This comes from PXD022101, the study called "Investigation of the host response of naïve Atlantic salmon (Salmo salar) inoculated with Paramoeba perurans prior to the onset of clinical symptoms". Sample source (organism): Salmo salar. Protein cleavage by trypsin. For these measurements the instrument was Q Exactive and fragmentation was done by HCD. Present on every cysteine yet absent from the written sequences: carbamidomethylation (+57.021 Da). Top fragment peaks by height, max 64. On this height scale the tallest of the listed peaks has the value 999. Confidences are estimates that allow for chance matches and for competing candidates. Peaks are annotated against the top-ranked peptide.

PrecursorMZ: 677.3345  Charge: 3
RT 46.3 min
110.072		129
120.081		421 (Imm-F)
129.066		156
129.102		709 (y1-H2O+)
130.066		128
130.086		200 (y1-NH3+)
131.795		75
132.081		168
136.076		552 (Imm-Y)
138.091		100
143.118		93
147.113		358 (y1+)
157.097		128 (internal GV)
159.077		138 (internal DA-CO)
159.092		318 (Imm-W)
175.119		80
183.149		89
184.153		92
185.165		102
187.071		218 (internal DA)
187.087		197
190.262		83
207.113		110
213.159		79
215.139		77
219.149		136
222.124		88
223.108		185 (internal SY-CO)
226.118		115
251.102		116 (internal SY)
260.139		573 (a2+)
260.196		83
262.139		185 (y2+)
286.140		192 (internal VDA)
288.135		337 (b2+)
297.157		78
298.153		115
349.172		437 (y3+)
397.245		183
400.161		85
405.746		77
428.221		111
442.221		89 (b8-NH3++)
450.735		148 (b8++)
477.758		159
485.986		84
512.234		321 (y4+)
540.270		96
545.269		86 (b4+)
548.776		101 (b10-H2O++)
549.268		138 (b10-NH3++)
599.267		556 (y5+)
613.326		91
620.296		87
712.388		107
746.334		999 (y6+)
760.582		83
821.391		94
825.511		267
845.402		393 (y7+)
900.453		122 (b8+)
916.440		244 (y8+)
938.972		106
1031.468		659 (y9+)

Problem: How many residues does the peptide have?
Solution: Residue count: 18.

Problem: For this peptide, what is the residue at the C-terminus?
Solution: K (lysine).

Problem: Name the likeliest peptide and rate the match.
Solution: {"TWKELANGVDAVFSYSDK": "almost certain"}

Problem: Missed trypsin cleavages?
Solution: 1 missed: after K3.

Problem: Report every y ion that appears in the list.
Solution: y1, y2, y3, y4, y5, y6, y7, y8 and y9.

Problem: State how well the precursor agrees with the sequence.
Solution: Calc. m/z 677.3337, error +1.2 ppm.